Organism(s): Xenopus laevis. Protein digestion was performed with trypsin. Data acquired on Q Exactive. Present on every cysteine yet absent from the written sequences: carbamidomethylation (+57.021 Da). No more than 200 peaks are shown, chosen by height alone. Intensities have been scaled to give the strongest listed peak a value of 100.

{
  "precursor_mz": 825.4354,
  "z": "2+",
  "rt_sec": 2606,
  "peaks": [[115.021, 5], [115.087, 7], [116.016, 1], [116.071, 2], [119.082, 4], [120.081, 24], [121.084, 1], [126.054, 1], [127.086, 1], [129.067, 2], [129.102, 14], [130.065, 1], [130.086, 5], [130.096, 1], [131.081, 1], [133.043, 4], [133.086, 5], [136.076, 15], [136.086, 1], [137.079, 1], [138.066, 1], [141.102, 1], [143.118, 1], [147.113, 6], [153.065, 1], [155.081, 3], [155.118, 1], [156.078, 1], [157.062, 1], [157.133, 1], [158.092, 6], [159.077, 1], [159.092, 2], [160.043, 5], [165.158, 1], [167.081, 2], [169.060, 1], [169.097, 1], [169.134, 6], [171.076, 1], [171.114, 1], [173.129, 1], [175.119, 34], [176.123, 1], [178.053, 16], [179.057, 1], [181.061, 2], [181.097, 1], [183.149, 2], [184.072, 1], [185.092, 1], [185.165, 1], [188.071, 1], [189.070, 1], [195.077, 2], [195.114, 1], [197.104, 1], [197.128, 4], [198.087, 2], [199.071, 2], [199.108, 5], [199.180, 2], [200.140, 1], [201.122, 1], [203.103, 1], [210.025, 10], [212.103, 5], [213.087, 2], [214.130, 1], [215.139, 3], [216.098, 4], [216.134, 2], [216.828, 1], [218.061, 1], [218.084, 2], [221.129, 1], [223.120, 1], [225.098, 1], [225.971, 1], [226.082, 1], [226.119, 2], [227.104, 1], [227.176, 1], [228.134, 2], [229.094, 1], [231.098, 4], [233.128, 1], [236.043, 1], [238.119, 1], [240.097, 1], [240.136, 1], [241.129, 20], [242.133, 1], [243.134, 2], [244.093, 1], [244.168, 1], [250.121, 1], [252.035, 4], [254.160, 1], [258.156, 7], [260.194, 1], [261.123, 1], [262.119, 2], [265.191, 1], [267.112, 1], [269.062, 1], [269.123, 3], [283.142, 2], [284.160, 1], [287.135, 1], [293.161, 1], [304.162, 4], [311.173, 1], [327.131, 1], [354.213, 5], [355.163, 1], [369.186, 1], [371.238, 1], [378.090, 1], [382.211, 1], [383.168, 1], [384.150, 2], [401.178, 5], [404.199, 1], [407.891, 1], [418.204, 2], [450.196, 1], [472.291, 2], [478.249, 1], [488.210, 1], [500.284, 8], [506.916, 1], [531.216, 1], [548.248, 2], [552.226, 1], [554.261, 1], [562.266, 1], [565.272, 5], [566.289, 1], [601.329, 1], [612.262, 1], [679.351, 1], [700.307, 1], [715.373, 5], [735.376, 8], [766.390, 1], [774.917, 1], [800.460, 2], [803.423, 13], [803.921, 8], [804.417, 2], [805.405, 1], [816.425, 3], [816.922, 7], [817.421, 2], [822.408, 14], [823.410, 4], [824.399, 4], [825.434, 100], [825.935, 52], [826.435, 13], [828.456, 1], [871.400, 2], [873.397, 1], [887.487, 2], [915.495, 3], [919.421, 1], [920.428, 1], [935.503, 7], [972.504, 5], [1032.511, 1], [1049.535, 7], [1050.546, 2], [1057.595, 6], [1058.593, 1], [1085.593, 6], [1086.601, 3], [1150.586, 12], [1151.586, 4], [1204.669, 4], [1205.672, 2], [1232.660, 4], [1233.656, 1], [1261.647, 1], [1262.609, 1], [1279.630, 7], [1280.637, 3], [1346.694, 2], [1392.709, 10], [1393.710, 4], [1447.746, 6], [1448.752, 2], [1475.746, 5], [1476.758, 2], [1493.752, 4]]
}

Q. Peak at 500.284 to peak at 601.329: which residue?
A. That is a gap of 101.045, so it matches threonine (T) (residue mass 101.048).

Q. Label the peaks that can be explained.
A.
120.08	imm F
121.08	imm F M+1
143.12	GL-CO internal
158.09	y1-NH3
171.11	GL internal
173.13	LS-CO internal
175.12	y1
176.12	y1 M+1
198.09	TN-H2O internal
200.14	NL-CO internal
201.12	LS internal
203.10	ET-CO internal
213.09	ET-H2O internal
215.14	LE-CO internal
216.10	TN internal
226.08	NE-H2O internal
228.13	NL internal
231.10	ET internal
241.13	b2-NH3
242.13	b2-NH3 M+1
243.13	LE internal
244.09	NE internal
258.16	b2
262.12	FN internal
287.14	y2-NH3
304.16	y2
354.21	b3-NH3
371.24	b3
401.18	y3-NH3
418.20	y3
472.29	a4
478.25	b9-NH3 2+
500.28	b4
548.25	y4-NH3
565.27	y4
601.33	b5
715.37	b6
735.38	y6
766.39	y13-NH3 2+
774.92	y13 2+
800.46	a7
816.43	parent-H2O 2+
816.92	parent-NH3 2+
817.42	parent-NH3 2+ M+1
822.41	y7
823.41	y7 M+1
825.43	parent 2+
825.94	parent 2+ M+1
826.44	parent 2+ M+2
828.46	b7
887.49	a8
915.50	b8
935.50	y8
972.50	b9
1032.51	y9-NH3
1049.54	y9
1050.55	y9 M+1
1057.60	a10
1058.59	a10 M+1
1085.59	b10
1086.60	b10 M+1
1150.59	y10
1151.59	y10 M+1
1204.67	a11
1205.67	a11 M+1
1232.66	b11
1233.66	b11 M+1
1262.61	y11-NH3
1279.63	y11
1280.64	y11 M+1
1346.69	b12
1392.71	y12
1393.71	y12 M+1
1447.75	a13
1448.75	a13 M+1
1475.75	b13
1476.76	b13 M+1

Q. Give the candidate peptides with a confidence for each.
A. TRLETNLSGLFNER (prob. 99%)